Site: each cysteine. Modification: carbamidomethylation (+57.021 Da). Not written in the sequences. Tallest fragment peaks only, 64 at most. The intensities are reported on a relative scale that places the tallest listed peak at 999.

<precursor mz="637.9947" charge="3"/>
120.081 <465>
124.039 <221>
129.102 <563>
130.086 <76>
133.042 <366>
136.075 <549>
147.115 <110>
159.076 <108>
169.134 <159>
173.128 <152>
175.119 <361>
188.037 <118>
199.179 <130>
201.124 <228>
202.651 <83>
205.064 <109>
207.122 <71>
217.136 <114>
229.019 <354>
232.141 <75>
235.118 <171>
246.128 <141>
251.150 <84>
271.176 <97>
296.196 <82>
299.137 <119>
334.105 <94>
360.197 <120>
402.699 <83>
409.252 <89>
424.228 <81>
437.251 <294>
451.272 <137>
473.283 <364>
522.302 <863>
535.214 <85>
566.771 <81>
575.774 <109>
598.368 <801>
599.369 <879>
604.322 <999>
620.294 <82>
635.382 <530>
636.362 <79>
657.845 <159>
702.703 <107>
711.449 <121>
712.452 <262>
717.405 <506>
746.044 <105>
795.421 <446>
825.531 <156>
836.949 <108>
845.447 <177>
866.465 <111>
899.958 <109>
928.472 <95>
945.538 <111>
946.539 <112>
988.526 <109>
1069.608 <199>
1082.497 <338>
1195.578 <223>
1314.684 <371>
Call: LSYPHPGTDNLLMLNAR
Reliability: 99%
Molecular formula: C84H134N24O25S; Error: -2.6 ppm; Explained intensity: 30%; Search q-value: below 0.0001
Ions assigned:
  136.075 Y immonium
  173.128 a2
  175.119 y1
  201.124 b2
  360.197 y3
  473.283 y4
  604.322 y5
  657.845 y12²⁺
  717.405 y6
  899.958 y16²⁺
  1082.497 b10
  1195.578 b11
  1314.684 y12

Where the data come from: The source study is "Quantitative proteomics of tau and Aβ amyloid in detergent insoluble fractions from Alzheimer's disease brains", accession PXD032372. Source organism: Homo sapiens. Digestion: trypsin. Acquisition: HCD on Orbitrap Eclipse.